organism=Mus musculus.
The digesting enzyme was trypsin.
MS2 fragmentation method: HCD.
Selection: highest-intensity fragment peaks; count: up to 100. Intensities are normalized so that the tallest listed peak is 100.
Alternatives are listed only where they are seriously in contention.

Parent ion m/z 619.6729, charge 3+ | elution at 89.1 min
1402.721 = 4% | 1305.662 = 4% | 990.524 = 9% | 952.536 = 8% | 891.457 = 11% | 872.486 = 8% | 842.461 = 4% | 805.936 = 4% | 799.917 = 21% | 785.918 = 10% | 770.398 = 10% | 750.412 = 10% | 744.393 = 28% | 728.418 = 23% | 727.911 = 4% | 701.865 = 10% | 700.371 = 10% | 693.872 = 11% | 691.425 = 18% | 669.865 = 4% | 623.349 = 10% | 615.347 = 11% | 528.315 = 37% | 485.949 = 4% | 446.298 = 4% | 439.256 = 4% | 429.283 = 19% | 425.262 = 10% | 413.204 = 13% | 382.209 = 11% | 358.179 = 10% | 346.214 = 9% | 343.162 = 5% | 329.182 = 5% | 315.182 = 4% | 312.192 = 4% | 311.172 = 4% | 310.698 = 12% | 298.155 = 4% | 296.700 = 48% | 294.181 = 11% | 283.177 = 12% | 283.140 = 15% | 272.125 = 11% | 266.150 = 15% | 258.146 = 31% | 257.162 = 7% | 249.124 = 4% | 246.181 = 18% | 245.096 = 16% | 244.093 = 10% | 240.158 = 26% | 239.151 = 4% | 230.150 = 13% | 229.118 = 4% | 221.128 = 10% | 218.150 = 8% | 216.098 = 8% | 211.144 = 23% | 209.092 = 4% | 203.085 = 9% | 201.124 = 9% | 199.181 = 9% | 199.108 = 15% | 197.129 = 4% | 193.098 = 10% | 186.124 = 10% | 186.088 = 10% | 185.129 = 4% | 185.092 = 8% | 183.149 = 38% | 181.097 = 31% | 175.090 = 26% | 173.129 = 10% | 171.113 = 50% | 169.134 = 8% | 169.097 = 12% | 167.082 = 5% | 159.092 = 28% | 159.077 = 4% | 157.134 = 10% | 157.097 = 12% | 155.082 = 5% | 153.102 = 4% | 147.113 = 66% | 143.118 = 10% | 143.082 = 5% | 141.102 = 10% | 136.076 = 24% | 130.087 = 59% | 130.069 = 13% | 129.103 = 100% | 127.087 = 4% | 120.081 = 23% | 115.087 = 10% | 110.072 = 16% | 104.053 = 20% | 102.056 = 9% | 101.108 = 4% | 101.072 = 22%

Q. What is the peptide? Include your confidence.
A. M(ox)PLIGLGTWKSEPGQVK (confidence 98%)

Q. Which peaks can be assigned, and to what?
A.
- imm. Q, 101.07
- imm. K, 101.11
- imm. E, 102.06
- imm. M, 104.05
- y1-H2O, 129.10
- y1-NH3, 130.09
- y1, 147.11
- imm. W, 159.09
- b2-CH4SO, 181.10
- b2, 245.10
- y2, 246.18
- int. PGQ, 283.14
- b3-CH4SO, 294.18
- y6++, 329.18
- b3, 358.18
- int. PGQV, 382.21
- y5, 528.32
- y13++, 693.87
- y7, 744.39
- y14++, 750.41
- y8, 872.49
Another precursor seems to contribute: VGDAIPSVEVFEGEPGKK, 3+, precursor 619.99. Ions: b2 157.10, b3 272.13, b4 343.16, y4 429.28, y6 615.35, y8 891.46, y9 990.52, y12 1305.66, y13 1402.72